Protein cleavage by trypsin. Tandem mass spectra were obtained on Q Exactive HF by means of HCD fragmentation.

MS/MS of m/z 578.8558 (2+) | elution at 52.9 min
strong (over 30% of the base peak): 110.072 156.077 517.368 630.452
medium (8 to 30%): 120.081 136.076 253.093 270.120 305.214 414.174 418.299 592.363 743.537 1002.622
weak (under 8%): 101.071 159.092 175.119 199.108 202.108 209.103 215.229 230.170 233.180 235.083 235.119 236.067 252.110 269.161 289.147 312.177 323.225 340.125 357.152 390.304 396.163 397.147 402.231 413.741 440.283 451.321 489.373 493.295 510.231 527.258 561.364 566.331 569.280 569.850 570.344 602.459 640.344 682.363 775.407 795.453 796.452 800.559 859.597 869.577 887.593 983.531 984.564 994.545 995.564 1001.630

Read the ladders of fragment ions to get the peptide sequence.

Precursor (2+) at m/z 578.8558: neutral mass 1155.697 Da.

Here is the y series, read from the C-terminus and starting from water plus a proton (19.018):
y1 156.077: +137.059 = H
y2 270.120: +114.043 = N
y3 357.152: +87.032 = S
y4 414.174: +57.022 = G
y5 527.258: +113.084 = L/I
y6 640.344: +113.086 = L/I
The last y ion falls 516.36 short of MH+, which corresponds to a gap that may be L/I + V, after taking off the terminal +304.21 (this step gives no order)

b series, read from the N-terminus, beginning at a proton (1.007):
b1 418.299: +417.292 = L/I with the terminal +304.21
b2 517.368: +99.069 = V
b3 630.452: +113.084 = L/I
b4 743.537: +113.085 = L/I
b5 800.559: +57.022 = G
b6 887.593: +87.034 = S
b7 1001.630: +114.037 = N
MH+ minus water minus the last b ion: 137.06 = H

Sequence matched: [TMTpro]-LVLIGSNH (theoretical mass 1155.694 Da). Caveat: nothing in these steps tells L from I.

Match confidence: 0.99
Annotation: 156.077 y1, 270.120 y2, 357.152 y3, 414.174 y4, 527.258 y5, 640.344 y6, 418.299 b1, 517.368 b2, 630.452 b3, 743.537 b4, 800.559 b5, 887.593 b6, 1001.630 b7, 252.110 y2-H2O, 253.093 y2-NH3, 340.125 y3-NH3, 396.163 y4-H2O, 397.147 y4-NH3, 510.231 y5-NH3, 869.577 b6-H2O, 390.304 a1, 489.373 a2, 602.459 a3, 859.597 a6, 569.850 precursor-H2O^2, 570.344 precursor-NH3^2, 110.072 immonium H, 305.214 intact tag